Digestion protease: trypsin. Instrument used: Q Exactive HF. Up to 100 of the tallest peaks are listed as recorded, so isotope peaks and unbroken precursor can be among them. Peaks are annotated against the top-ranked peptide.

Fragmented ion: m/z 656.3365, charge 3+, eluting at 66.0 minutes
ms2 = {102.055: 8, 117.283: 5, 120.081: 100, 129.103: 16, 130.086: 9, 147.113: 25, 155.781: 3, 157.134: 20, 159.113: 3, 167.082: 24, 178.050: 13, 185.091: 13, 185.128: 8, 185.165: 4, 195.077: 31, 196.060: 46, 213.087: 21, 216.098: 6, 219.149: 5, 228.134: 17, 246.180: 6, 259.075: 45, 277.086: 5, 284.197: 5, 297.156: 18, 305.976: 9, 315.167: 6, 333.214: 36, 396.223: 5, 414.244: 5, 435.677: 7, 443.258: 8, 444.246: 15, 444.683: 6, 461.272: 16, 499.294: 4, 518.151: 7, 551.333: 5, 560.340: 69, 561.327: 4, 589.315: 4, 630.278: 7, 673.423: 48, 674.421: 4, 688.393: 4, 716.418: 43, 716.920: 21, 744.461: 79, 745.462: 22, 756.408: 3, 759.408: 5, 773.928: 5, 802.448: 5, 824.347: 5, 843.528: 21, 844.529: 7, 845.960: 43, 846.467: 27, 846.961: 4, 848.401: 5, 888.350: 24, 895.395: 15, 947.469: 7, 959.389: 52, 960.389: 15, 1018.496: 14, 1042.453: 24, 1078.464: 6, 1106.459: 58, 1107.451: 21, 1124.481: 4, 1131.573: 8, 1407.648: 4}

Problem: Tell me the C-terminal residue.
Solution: Lysine (K)

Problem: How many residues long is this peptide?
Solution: Residue count: 18.

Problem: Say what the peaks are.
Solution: 147.113 y1, 246.180 y2, 333.214 y3, 461.272 y4, 560.340 y5, 673.423 y6, 744.461 y7, 843.528 y8, 716.418 y13++, 773.928 y14++, 802.448 y15++, 845.960 y16++, 277.086 b2, 1124.481 b10, 1407.648 b13, 129.103 y1-H2O, 130.086 y1-NH3, 443.258 y4-H2O, 444.246 y4-NH3, 213.087 b2-CH4SO, 259.075 b2-H2O, 518.151 b5-H2O, 888.350 b8-H2O, 444.683 b8-H2O++, 959.389 b9-H2O, 1106.459 b10-H2O, 102.055 a1, 157.134 AI-CO internal, 185.128 AI internal, 216.098 QS internal, 228.134 VQ internal, 284.197 VAI internal, 297.156 VQS-H2O internal, 315.167 VQS internal, 120.081 imm. F, 674.421 y6 M+1, 716.920 y13++ M+1, 745.462 y7 M+1, 844.529 y8 M+1, 846.467 y16++ M+1, 846.961 y16++ M+2, 960.389 b9-H2O M+1

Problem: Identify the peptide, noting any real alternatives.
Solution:
* EM[Oxidation]SGDVRDAFVAIVQSVK (confidence 99%)

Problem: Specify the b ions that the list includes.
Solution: b2, b10 and b13.